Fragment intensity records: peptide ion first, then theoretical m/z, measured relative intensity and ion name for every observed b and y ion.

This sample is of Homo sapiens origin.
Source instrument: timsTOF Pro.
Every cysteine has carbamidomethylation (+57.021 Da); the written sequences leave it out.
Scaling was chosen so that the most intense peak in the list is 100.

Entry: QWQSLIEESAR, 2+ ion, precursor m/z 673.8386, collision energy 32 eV
315.145=79.59 b2+, 333.188=70.41 y3+, 462.231=47.19 y4+, 530.236=31.69 b4+
591.273=64.79 y5+, 643.320=79.59 b5+, 704.357=100.00 y6+, 756.404=33.11 b6+
817.441=49.29 y7+, 904.473=59.86 y8+, 1032.532=51.42 y9+

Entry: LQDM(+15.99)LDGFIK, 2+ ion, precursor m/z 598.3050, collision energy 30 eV
242.150=61.96 b2+, 357.177=100.00 b3+, 464.287=26.39 y4+, 504.212=11.66 b4+
579.314=46.02 y5+, 692.398=25.15 y6+, 732.323=34.96 b6+, 839.433=92.04 y7+
936.413=53.37 b8+, 954.460=30.05 y8+, 1082.519=46.02 y9+

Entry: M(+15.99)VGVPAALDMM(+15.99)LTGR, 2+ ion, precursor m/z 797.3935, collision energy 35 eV
247.111=45.12 b2+, 304.133=29.74 b3+, 333.188=54.35 y3+, 403.201=100.00 b4+
446.272=28.71 y4+, 500.254=25.63 b5+, 571.291=26.15 b6+, 642.328=58.98 b7+
724.348=38.45 y6+, 839.375=30.76 y7+, 952.459=29.22 y8+, 1001.479=26.15 b10+
1094.533=28.20 y10+, 1191.586=43.58 y11+, 1347.676=39.99 y13+

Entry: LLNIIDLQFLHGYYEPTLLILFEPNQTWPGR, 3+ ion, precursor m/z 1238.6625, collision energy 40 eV
329.193=100.00 y3+, 515.273=98.10 y4+, 616.320=81.88 y5+, 852.461=59.03 b14++
955.474=69.53 y8+, 1084.517=81.88 y9+, 1129.117=64.75 b19++, 1185.659=44.75 b20++
1231.585=52.39 y10+

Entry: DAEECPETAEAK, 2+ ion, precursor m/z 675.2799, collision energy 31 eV
316.114=68.02 b3+, 418.230=32.57 y4+, 445.157=54.83 b4+, 519.277=81.15 y5+
605.187=70.26 b5+, 702.240=38.28 b6+, 745.373=100.00 y7+, 831.283=50.29 b7+
905.403=44.58 y8+, 1003.367=39.99 b9+, 1034.446=17.14 y9+

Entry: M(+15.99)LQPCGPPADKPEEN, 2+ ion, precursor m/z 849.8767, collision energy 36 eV
261.127=45.26 b2+, 262.103=22.89 y2+, 389.185=100.00 b3+, 486.238=22.63 b4+
488.199=40.04 y4+, 616.294=36.82 y5+, 646.269=18.91 b5+, 703.290=8.70 b6+
731.321=14.43 y6+, 800.343=22.39 b7+, 802.358=16.66 y7+, 897.396=5.97 b8+
899.411=20.40 y8+, 968.433=12.68 b9+, 996.463=17.66 y9+, 1053.485=23.63 y10+
1083.460=4.73 b10+, 1211.555=8.46 b11+, 1213.515=4.97 y11+, 1310.568=12.19 y12+
1438.627=19.90 y13+, 1551.711=18.16 y14+

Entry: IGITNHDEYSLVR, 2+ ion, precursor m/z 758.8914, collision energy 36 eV
385.245=93.99 b4+, 474.303=37.33 y4+, 499.287=65.33 b5+, 636.346=35.33 b6+
637.367=40.67 y5+, 751.373=100.00 b7+, 766.409=45.34 y6+, 880.416=29.32 b8+
881.436=52.69 y7+, 1018.495=42.68 y8+, 1043.479=49.34 b9+, 1132.538=48.66 y9+
1233.586=50.00 y10+

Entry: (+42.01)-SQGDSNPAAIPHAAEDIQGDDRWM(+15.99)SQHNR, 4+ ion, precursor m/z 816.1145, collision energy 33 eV
315.130=60.55 b3+, 430.157=73.49 b4+, 517.189=60.55 b5+, 554.279=41.50 y4+
623.281=100.00 y9++, 631.232=63.28 b6+, 709.305=38.77 y11++, 773.334=53.08 y12++
788.347=36.74 y6+, 829.876=47.61 y13++, 983.443=77.54 b10+, 1022.948=53.76 y17++
1091.478=35.38 y18++, 1140.004=53.08 y19++, 1196.546=42.85 y20++

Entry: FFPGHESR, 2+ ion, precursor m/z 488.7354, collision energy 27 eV
262.151=47.49 y2+, 391.194=100.00 y3+, 585.274=72.71 y5+, 586.277=65.67 b5+
682.327=64.65 y6+

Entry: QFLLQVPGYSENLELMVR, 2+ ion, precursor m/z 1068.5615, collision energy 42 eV
389.218=100.00 b3+, 502.302=14.97 b4+, 630.361=61.91 b5+, 729.429=72.12 b6+
1407.694=68.02 y12+

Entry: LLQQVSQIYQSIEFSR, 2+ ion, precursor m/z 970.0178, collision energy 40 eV
262.151=90.19 y2+, 355.234=39.28 b3+, 409.219=46.88 y3+, 483.293=78.12 b4+
538.262=32.59 y4+, 582.361=100.00 b5+, 651.346=66.94 y5+, 669.393=22.77 b6+
738.378=66.94 y6+, 797.452=25.90 b7+, 866.437=57.13 y7+, 910.536=37.94 b8+
1029.500=37.50 y8+, 1073.599=25.90 b9+, 1142.584=19.64 y9+, 1201.658=37.06 b10+
1270.643=16.52 y10+, 1357.675=17.86 y11+, 1456.743=25.90 y12+, 1584.802=17.86 y13+